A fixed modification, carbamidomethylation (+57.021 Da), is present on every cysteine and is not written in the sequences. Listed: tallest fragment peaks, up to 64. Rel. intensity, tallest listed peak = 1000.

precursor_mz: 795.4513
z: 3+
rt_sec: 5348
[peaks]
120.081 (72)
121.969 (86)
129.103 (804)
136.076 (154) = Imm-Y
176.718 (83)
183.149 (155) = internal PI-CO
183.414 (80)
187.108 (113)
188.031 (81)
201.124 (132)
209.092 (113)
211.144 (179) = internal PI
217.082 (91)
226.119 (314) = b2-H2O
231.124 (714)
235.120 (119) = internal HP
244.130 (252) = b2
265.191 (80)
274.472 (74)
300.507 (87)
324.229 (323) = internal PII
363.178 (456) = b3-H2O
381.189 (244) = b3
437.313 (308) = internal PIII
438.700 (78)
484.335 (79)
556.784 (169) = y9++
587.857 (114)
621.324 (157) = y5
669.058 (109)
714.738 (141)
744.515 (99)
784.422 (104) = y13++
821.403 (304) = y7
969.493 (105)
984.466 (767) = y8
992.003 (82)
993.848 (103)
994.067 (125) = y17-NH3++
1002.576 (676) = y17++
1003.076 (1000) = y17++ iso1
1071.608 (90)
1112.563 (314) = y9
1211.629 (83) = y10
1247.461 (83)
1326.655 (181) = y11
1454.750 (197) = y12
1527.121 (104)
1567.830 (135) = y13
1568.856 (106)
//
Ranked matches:
1. DKHPIIILKDVKYAELRAMM - 90%
Theoretical neutral mass: 2383.3120 Da
Mass error: +8.4 ppm
Intensity explained: 63%
Backbone bonds with an ion: 10 of 19
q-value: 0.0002
Protein: Longitudinals lacking protein-like isoform X1 (LOC113498135, A0A7E5VZW9)
Protein positions: 66-85
Organism: Trichoplusia ni
Measured neutral mass: 2383.332 Da
Order not fixed by the main ion series: D1-K2, P4-I7, A14-E15, L16-M20

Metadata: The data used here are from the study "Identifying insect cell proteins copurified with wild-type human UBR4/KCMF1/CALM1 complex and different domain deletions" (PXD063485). Sampled organism(s): Trichoplusia ni. Experimental condition: strain: High Five cells; material: purified recombinant human UBR4/KCMF1/CALM1 complex with copurified insect proteins; extract: HisTrap affinity and size-exclusion purification. The enzyme used for digestion was Asp-N. These are HCD spectra acquired on Orbitrap Exploris 480.